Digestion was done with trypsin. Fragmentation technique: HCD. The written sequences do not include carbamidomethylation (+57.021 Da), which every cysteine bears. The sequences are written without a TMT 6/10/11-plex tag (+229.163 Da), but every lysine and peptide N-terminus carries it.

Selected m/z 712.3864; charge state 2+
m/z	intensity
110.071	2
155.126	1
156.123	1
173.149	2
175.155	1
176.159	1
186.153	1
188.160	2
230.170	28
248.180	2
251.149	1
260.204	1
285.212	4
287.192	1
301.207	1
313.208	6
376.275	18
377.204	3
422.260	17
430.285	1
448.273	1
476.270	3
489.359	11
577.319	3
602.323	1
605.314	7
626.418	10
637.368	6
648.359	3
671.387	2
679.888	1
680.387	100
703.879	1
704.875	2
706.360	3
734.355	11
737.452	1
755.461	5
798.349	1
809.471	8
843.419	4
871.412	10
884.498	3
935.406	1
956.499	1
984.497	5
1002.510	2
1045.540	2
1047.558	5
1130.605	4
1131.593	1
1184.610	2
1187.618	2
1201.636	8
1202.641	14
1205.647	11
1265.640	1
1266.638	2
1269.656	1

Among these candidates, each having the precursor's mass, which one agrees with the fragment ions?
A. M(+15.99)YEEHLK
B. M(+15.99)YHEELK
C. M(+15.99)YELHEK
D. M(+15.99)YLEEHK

A; M(+15.99)YEEHLK. Ion matches (b and y): 9 for A, 6 for B, 5 for C and 4 for D.

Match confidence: secure
Interpreted peaks: {"110.07": "Imm-H", "230.17": "whole tag", "376.28": "y1+", "377.20": "b1+", "476.27": "b2-CH4SO+", "489.36": "y2+", "605.31": "b3-CH4SO+", "626.42": "y3+", "680.39": "parent-CH4SO++", "703.88": "parent-NH3++", "734.36": "b4-CH4SO+", "737.45": "y4-H2O+", "755.46": "y4+", "798.35": "b4+", "871.41": "b5-CH4SO+", "884.50": "y5+", "935.41": "b5+", "984.50": "b6-CH4SO+", "1047.56": "y6+"}